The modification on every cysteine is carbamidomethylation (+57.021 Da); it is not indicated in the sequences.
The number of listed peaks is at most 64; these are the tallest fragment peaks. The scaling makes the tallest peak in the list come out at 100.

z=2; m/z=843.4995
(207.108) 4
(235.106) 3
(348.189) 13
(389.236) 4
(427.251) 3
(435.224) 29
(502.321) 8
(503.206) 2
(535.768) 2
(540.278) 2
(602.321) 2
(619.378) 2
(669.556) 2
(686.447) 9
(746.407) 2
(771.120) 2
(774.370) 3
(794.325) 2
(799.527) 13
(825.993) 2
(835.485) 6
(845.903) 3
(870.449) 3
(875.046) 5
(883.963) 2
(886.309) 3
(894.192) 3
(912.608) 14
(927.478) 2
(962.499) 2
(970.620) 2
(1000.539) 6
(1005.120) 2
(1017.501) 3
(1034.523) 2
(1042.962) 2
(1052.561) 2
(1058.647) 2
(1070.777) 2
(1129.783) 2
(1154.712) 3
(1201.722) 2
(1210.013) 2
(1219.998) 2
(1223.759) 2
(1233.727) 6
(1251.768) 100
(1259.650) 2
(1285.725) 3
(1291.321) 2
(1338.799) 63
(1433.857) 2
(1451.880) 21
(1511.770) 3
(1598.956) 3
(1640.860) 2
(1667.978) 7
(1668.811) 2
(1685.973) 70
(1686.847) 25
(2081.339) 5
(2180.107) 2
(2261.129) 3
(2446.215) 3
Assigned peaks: 389.24 is y3; 502.32 is y4; 686.45 is y5; 799.53 is y6; 912.61 is y7; 1154.71 is y9; 1251.77 is y10; 1338.80 is y11; 1451.88 is y12; 1598.96 is y13; 235.11 is b2; 348.19 is b3; 435.22 is b4; 774.37 is b7; 1000.54 is b9; 1433.86 is y12-H2O; 870.45 is b8-NH3; 1685.97 is precursor; 427.25 is internal K(+56.03)LE
Potential peptides:
#1 SFLSPNQILK(+56.03)LEIK, 0.90
PTMs: propionylation on K10; Elemental formula: C79H132N18O22; Calculated mass: 1684.9764 Da; Error: +4.8 ppm; Bonds covered: 10 of 13; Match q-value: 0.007; Source protein: ATP synthase peripheral stalk subunit OSCP, mitochondrial (Atp5po, Q9DB20); Position in protein: 163-176; Organism: Mus musculus; Precursor neutral mass: 1684.984 Da

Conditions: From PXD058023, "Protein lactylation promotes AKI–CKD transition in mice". The analysed material came from Mus musculus. Sample details: material: kidney. Proteolysis: trypsin. What were the spectra measured on? timsTOF Pro. The peak lists were processed by MaxQuant, which moves fragments of known charge to their 1+ m/z.